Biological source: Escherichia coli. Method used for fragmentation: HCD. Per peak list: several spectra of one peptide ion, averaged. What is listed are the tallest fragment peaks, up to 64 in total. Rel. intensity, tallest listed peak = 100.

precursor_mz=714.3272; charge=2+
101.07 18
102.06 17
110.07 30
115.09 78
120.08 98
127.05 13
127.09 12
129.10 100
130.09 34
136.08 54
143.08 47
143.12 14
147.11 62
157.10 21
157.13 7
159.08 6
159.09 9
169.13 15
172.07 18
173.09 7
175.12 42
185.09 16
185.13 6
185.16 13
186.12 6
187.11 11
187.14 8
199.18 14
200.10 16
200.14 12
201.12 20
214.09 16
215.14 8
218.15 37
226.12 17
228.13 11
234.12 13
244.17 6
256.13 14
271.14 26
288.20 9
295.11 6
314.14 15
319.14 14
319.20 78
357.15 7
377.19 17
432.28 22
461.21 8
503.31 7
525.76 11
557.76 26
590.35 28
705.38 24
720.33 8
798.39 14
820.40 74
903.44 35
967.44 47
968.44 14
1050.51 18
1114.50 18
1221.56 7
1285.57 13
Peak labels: y(1)-H2O 129.10 | imm F 120.08 | a(1) 115.09 | y(3) 319.20 | y(8) 820.40 | y(1) 147.11 | y(9) 967.44 | b(1) 143.08 | y(2) 218.15 | y(9)-CH4SO 903.44 | y(1)-NH3 130.09 | y(6) 590.35 | y(10)++ 557.76 | y(7) 705.38 | y(4) 432.28 | y(2)-NH3 201.12 | y(10)-CH4SO 1050.51 | y(10) 1114.50 | internal GN 172.07 | b(2) 200.10 | b(3) 314.14 | internal GNF 319.14 | y(9) M+1 968.44 | y(12) 1285.57 | y(2)-H2O 200.14 | y(10)-CH4SO++ 525.76 | b(4) 461.21 | internal IT 215.14 | internal IT-CO 187.14 | y(12)-CH4SO 1221.56 | internal AI-CO 157.13 | y(5) 503.31 | internal TA 173.09 | internal FM[Oxidation] 295.11 | internal AI 185.13 | internal SA 159.08
Leading candidate: [Carbamyl]-VGNFM[Oxidation]DDSAITAK, probability 0.99
Explained intensity: 69%; Species: Escherichia coli; Stretches of unproven order: none